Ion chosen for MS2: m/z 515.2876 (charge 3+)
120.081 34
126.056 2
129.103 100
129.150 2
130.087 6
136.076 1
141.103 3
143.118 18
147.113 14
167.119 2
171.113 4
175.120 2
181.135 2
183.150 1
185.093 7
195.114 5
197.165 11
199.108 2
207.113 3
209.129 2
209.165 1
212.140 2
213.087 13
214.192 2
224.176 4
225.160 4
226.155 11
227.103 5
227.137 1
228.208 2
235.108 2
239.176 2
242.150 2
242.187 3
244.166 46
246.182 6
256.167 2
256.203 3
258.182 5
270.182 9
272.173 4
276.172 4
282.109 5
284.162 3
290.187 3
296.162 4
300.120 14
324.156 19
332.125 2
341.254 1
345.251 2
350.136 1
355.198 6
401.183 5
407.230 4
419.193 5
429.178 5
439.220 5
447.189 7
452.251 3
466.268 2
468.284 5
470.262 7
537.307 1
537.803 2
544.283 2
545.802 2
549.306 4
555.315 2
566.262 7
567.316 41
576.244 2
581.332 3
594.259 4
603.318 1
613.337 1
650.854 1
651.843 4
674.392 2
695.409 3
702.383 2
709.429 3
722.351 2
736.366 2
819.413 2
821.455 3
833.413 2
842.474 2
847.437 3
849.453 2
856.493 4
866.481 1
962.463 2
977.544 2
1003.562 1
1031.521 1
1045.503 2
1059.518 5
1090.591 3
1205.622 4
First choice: not identified
Precursor neutral mass: 1542.841 Da

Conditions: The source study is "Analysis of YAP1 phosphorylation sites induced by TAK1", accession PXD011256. The sample was prepared from Homo sapiens. Recorded for this sample: strain: HEK293T; material: cells; genotype: Flag-YAP with HA-TAK1 kinase-dead overexpression; extract: anti-Flag immunoprecipitate (YAP). Digestion of the proteins employed trypsin. Instrument: LTQ Orbitrap Elite (fragmentation by HCD).